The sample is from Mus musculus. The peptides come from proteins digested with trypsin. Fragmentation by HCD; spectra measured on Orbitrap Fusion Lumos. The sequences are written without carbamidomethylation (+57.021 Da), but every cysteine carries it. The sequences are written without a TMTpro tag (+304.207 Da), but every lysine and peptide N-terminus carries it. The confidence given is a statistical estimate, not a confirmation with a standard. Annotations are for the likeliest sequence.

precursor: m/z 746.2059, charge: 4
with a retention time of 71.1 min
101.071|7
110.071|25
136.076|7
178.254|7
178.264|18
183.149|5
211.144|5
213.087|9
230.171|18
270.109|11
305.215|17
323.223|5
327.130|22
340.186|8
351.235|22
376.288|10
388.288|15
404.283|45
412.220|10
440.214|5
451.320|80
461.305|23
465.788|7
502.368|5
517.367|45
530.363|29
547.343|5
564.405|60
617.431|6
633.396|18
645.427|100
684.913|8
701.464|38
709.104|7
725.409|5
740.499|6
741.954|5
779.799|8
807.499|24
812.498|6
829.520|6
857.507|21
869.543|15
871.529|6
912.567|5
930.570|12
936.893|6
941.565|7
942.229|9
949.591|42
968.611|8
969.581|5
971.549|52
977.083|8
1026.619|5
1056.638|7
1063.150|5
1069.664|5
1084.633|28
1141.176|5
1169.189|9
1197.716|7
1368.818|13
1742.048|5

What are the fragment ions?
- y1, 451.32
- y2, 564.41
- y3, 701.46
- y3^2, 351.24
- y4, 829.52
- y5, 930.57
- y5^2, 465.79
- y9, 1368.82
- y9^2, 684.91
- y11^2, 949.59
- y11^3, 633.40
- y14^2, 1063.15
- y14^3, 709.10
- y16^2, 1169.19
- y16^3, 779.80
- b1, 404.28
- b2, 517.37
- b3, 645.43
- b5, 857.51
- b7, 971.55
- b8, 1084.63
- b10^2, 807.50
- b12^2, 912.57
- b13^2, 977.08
- b14^2, 1026.62
- b16^2, 1141.18
- y4-NH3, 812.50
- a1, 376.29
- a3, 617.43
- a8, 1056.64
- parent-NH3^4, 741.95
- IP-CO internal, 183.15
- IP internal, 211.14
- PN[Deamidated] internal, 213.09
- PN[Deamidated]G internal, 270.11
- PN[Deamidated]GG internal, 327.13
- PLE internal, 340.19
- PN[Deamidated]GGI internal, 440.21
- PK-CO internal, 502.37
- PK internal, 530.36
- IPKP internal, 740.50
- PKPLE internal, 869.54
- PKPLEV internal, 968.61
- immonium Q, 101.07
- immonium H, 110.07
- cleaved tag, 305.22

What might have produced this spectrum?
VIQPN[Deamidated]GGIPKPLEVTQHLK - 0.98

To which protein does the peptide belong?
Desmoglein-2 (Dsg2, O55111), residues 994 to 1012; it is shared, with other genes numbering 1.

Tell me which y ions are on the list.
y1, y2, y3, y4, y5, y9, y11, y14 and y16.